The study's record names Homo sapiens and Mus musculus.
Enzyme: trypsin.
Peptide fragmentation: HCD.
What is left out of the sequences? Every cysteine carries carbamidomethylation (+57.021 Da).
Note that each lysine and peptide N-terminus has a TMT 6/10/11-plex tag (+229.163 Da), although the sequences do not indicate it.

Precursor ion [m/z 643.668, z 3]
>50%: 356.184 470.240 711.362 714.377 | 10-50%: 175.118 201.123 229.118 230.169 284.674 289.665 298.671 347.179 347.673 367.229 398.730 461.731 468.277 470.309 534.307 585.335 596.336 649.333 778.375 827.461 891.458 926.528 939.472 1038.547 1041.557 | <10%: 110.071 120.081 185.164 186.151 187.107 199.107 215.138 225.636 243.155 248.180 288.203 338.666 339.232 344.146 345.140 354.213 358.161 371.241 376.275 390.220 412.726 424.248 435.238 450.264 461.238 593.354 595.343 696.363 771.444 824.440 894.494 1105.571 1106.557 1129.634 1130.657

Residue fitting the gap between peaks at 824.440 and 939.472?
The gap amounts to 115.032; the matching residue is aspartate (D) at residue mass 115.027.

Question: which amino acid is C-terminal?
Residue: arginine (R).

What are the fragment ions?
mz,ion
175.12,y1
288.20,y2
435.24,y3
534.31,y4
649.33,y5
778.38,y6
891.46,y7
367.23,b1
468.28,b2
596.34,b3
298.67,b3++
711.36,b4
356.18,b4++
824.44,b5
412.73,b5++
939.47,b6
470.24,b6++
1038.55,b7
371.24,y3-CH4SO
470.31,y4-CH4SO
585.34,y5-CH4SO
714.38,y6-CH4SO
827.46,y7-CH4SO
926.53,y8-CH4SO
1041.56,y9-CH4SO
450.26,b2-H2O
225.64,b2-H2O++
289.67,b3-H2O++
347.18,b4-H2O++
347.67,b4-NH3++
461.24,b6-H2O++
461.73,b6-NH3++
339.23,a1
201.12,int. DI-CO
229.12,int. DI
344.15,int. DID
345.14,int. TQD
358.16,int. IED
110.07,immonium H
230.17,cleaved tag

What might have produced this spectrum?
HTQDIDVIEDVM[+15.9949]LR, very high, 99%

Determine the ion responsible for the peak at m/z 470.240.
m/z 470.240 is labelled b6++, which refers to the first 6 residues (HTQDID), charge 2+.

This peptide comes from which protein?
Endonuclease domain-containing 1 protein (Endod1, Q8C522, Mus musculus), residues 239 to 252.

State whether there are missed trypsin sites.
There are none.